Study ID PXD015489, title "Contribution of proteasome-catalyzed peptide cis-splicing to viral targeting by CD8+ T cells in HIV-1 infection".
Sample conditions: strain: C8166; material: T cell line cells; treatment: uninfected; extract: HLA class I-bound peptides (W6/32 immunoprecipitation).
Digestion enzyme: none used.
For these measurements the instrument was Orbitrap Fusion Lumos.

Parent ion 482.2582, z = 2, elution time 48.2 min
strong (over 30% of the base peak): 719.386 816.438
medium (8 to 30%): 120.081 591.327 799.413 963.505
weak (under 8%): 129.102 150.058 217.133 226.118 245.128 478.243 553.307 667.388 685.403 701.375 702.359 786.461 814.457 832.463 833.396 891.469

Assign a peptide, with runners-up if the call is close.
- FPQLRATM | firm

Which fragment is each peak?
120.081 imm F | 150.058 y1 | 217.133 a2 | 226.118 PQ internal | 245.128 b2 | 478.243 y4 | 591.327 y5 | 667.388 PQLRAT internal | 701.375 y6-H2O | 702.359 y6-NH3 | 719.386 y6 | 786.461 a7 | 799.413 y7-NH3 | 814.457 b7 | 816.438 y7 | 963.505 precursor

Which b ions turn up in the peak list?
b2 and b7.

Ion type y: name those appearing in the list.
y1, y4, y5, y6 and y7.